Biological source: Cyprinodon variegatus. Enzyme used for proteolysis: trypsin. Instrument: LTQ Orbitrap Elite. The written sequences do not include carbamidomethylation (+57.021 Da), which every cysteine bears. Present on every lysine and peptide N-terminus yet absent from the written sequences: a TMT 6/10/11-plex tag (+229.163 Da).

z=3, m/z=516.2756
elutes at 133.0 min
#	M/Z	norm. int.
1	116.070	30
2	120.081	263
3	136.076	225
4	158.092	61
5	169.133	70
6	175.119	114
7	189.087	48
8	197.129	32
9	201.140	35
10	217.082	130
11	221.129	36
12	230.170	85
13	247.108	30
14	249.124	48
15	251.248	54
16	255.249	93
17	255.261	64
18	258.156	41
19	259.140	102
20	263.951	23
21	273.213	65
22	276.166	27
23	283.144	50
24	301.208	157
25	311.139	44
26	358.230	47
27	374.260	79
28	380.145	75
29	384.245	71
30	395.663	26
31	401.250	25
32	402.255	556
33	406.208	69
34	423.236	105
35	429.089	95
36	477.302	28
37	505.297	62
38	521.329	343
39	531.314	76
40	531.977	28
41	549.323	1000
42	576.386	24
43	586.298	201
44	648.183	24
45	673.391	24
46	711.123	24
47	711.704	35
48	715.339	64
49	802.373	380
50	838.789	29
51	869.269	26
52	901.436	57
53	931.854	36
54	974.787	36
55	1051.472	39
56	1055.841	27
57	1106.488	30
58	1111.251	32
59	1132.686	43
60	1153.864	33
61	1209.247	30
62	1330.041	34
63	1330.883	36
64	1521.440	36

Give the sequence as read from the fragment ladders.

A neutral mass of 1545.805 Da follows from the precursor at m/z 516.2756 with charge 3+.

From the C-terminus, the y series, with water plus one proton (19.018) as its origin:
y1 175.119: +156.101 = R
y2 276.166: +101.047 = T
y3 423.236: +147.070 = F
y4 586.298: +163.062 = Y
y5 715.339: +129.041 = E
y6 802.373: +87.034 = S
y7 901.436: +99.063 = V
Subtract the last y ion from the whole peptide (MH+): 645.38 = a gap (residues unknown)

b series, reading in from the N-terminus, initial value a proton (1.007):
b1 301.208: +300.201 = A with the terminal +229.16
b2 402.255: +101.047 = T
b3 549.323: +147.068 = F

Given the precursor mass, the b ion at 549.323 and the y ion at 901.436 break bonds that are 97.06 apart: P

Calculated mass 1545.803 Da; matched peptide ATFPVSEYFTR.

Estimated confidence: 0.99
Assignments:
* 120.08 = F immonium
* 136.08 = Y immonium
* 158.09 = y1-NH3
* 169.13 = internal PV-CO
* 175.12 = y1
* 189.09 = internal SE-CO
* 197.13 = internal PV
* 217.08 = internal SE
* 221.13 = internal TF-CO
* 230.17 = whole tag
* 249.12 = internal TF
* 258.16 = y2-H2O
* 259.14 = y2-NH3
* 273.21 = a1
* 276.17 = y2
* 283.14 = internal YF-CO
* 301.21 = b1
* 311.14 = internal YF
* 374.26 = a2
* 380.15 = internal SEY
* 384.25 = b2-H2O
* 402.26 = b2
* 406.21 = y3-NH3
* 423.24 = y3
* 521.33 = a3
* 531.31 = b3-H2O
* 549.32 = b3
* 586.30 = y4
* 715.34 = y5
* 802.37 = y6
* 901.44 = y7